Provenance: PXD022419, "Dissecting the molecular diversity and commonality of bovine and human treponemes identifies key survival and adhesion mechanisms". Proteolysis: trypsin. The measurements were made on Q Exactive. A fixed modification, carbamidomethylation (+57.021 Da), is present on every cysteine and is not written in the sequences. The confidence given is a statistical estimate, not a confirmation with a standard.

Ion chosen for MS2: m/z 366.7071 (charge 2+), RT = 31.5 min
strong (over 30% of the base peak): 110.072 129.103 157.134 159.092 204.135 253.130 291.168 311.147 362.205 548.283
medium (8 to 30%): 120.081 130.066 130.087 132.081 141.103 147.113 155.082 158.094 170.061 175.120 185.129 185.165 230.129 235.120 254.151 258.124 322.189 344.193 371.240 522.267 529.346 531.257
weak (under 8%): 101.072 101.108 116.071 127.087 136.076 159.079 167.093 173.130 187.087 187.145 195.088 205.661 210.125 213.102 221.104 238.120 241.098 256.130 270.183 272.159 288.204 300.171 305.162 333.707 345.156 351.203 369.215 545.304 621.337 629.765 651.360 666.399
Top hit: ALWASGK, 99%
Elemental formula: C34H53N9O9; Error: +4.1 ppm; Share of listed intensity explained: 58%; Bonds covered: 5 of 6; Precursor neutral mass: 731.400 Da
Labelled peaks:
imm(K): 101.108
y1-H2O: 129.103
y1-NH3: 130.087
y1: 147.113
a2: 157.134
imm(W): 159.092
b2: 185.129
y2: 204.135
internal WA-CO: 230.129
internal WA: 258.124
y3: 291.168
internal LW: 300.171
y4-H2O: 344.193
internal WAS: 345.156
y4: 362.205
y5-NH3: 531.257
y5: 548.283